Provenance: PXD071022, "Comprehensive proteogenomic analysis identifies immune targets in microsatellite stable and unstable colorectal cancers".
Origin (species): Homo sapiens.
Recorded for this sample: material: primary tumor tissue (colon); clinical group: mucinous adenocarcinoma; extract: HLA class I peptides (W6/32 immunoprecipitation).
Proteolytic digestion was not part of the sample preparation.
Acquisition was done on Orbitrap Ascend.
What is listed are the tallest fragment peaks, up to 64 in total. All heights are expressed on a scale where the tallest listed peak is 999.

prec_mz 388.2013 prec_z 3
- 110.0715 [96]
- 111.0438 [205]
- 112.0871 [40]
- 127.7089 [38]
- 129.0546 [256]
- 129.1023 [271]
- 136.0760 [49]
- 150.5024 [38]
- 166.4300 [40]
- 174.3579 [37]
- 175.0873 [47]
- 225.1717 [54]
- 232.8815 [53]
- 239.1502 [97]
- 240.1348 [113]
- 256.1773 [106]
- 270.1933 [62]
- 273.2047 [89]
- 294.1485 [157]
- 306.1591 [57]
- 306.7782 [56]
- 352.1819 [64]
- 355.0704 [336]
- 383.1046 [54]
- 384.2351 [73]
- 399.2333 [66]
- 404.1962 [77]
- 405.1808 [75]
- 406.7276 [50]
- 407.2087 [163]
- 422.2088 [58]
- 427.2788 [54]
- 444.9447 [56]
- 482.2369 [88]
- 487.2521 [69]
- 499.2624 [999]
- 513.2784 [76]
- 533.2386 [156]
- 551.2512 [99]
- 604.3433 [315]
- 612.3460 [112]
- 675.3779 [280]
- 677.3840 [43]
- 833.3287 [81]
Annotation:
mz,ion
112.0871,R-17 immonium
239.1502,b2-17
256.1773,b2
294.1485,y2
384.2351,b3
404.1962,y3-18
405.1808,y3-17
422.2088,y3
482.2369,b4-17
487.2521,y4-64
499.2624,b4
533.2386,y4-18
551.2512,y4
612.3460,b5
Best hit: RVQDLEQKM(ox), very high, 99%
PTMs: oxidation on M9
Chemical formula: C47H83N15O17S
Monoisotopic mass: 1161.5812 Da
Mass error: +0.7 ppm
Bonds covered: 6 of 8
Protein: Signal transducer and activator of transcription 3 (STAT3, P40763)
Organism: Homo sapiens
Order not shown by the fragments: R1-V2, K8-M9